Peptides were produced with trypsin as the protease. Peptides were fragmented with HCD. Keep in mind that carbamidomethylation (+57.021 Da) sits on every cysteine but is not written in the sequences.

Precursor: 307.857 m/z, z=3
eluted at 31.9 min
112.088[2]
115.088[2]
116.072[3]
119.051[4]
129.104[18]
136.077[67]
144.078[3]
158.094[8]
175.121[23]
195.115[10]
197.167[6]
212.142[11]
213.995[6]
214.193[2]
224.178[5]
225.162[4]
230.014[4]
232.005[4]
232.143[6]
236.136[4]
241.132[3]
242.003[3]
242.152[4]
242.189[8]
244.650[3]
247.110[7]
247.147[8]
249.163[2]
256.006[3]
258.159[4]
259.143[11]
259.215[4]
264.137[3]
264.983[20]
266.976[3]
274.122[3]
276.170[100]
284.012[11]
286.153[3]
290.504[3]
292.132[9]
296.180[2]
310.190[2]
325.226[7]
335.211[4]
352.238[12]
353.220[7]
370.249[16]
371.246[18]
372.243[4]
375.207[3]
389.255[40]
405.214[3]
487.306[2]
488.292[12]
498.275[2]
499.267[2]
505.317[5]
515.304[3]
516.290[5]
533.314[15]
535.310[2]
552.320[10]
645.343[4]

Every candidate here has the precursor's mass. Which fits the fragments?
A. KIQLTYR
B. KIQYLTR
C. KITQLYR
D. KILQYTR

The answer is B. Looking at matched b and y ions, we get 4 for A, 7 for B, 2 for C and 3 for D.

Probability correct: 99%
Fragment assignments: 175.121 is y1, 276.170 is y2, 389.255 is y3, 552.320 is y4, 242.189 is b2, 370.249 is b3, 533.314 is b4, 158.094 is y1-17, 258.159 is y2-18, 259.143 is y2-17, 371.246 is y3-18, 224.178 is b2-18, 225.162 is b2-17, 352.238 is b3-18, 353.220 is b3-17, 515.304 is b4-18, 516.290 is b4-17, 214.193 is a2, 505.317 is a4, 242.152 is IQ internal, 264.137 is QY-28 internal, 292.132 is QY internal, 405.214 is IQY internal, 112.088 is imm(R-17), 136.077 is imm(Y)